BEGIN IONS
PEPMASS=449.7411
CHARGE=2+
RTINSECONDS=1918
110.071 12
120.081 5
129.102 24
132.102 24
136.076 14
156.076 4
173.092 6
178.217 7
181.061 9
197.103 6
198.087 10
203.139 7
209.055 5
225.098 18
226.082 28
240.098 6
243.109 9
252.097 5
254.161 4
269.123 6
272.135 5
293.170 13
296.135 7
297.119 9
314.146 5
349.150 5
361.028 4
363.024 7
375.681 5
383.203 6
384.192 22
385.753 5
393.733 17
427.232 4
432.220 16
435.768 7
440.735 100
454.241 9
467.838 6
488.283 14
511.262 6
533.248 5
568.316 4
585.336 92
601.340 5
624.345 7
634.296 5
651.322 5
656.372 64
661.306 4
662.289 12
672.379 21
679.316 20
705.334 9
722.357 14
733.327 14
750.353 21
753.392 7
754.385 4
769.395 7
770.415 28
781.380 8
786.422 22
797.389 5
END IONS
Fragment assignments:
132.102,y1 +L
203.139,y2 +A
488.283,y4 +RE
585.336,y5 +P
293.170,y5++
656.372,y6 +A
770.415,y7 +N
243.109,b2 +QN
314.146,b3 +A
384.192,b7++
753.392,y7-NH3
225.098,b2-H2O
226.082,b2-NH3
296.135,b3-H2O
297.119,b3-NH3
679.316,b6-NH3
750.353,b7-NH3
375.681,b7-NH3++
440.735,p-H2O++
254.161,int. PR
383.203,int. PRE
454.241,int. APRE
Call: QNAPREAL - 99%
Elemental formula: C37H63N13O13
Error: +0.9 ppm
Share of listed intensity explained: 59%
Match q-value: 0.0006
Organism: Homo sapiens
Observed mass: 897.468 Da

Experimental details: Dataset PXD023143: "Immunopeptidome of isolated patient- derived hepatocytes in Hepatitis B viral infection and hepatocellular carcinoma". Species: Homo sapiens. Conditions of this sample: extract: HLA-I bound peptides (immunoprecipitation). The peptides were measured without protease digestion. Fragmentation: HCD; instrument: Orbitrap Fusion Lumos.